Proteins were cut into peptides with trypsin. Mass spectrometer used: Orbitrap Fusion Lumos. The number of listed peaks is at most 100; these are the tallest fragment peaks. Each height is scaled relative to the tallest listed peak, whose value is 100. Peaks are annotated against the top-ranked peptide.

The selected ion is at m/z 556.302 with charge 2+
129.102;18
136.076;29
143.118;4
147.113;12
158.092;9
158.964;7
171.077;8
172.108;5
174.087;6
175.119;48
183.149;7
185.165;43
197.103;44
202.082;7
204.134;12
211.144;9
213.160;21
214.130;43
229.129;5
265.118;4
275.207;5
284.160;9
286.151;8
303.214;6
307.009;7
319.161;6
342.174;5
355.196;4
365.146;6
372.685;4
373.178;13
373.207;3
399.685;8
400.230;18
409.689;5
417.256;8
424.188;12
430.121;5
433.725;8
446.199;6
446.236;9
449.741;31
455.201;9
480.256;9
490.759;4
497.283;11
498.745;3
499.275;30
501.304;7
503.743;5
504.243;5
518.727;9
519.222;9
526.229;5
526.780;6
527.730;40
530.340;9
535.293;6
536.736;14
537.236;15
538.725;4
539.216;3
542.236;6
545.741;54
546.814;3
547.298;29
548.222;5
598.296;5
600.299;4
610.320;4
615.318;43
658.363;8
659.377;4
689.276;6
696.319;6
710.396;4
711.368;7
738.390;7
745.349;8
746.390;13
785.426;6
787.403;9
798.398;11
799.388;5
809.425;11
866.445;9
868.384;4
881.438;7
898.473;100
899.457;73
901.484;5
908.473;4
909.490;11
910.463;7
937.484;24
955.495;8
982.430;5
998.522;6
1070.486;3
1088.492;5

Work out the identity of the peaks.
185.165 [a2] | 136.076 [imm(Y)] | 547.298 [precursor-H2O 2+] | 213.160 [b2] | 129.102 [y1-H2O] | 147.113 [y1] | 204.134 [y2] | 798.398 [y7] | 881.438 [y8-H2O] | 711.368 [y6] | 998.522 [y9] | 319.161 [y3] | 610.320 [y5] | 490.759 [y9-H2O 2+] | 908.473 [b8]

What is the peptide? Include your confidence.
IVTSTYKDGK 0.99